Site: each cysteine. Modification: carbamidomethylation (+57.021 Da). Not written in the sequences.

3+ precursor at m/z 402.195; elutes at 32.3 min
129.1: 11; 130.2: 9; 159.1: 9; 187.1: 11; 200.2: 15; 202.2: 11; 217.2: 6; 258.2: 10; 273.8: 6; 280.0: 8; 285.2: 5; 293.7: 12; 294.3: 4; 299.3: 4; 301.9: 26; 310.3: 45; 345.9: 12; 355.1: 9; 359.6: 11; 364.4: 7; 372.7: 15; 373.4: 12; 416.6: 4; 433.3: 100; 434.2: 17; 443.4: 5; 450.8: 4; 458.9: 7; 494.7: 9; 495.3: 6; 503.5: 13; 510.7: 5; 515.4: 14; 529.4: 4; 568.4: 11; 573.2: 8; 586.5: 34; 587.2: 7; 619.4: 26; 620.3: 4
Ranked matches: {"AKWEAWN[Deamidated]GNK": 0.65, "AKWEAWNGN[Deamidated]K": 0.30}
The site of the modification is ambiguous.
Fragment matches, taking the likeliest candidate: 433.3 [y4], 310.3 [y5^2], 586.5 [b5], 619.4 [y5], 434.2 [y4 13C], 200.2 [b2], 515.4 [b4], 503.5 [y8^2], 293.7 [b5^2], 345.9 [y6^2], 568.4 [b5-H2O], 258.2 [b4^2], 159.1 [immonium W], 217.2 [y4^2], 620.3 [y5 13C]

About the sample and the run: Sampled organism(s): Sus scrofa domesticus. Digestion enzyme: trypsin. MS/MS on LTQ Orbitrap Velos, fragmentation by CID. The fragment scans are low resolution (about ±0.5 m/z).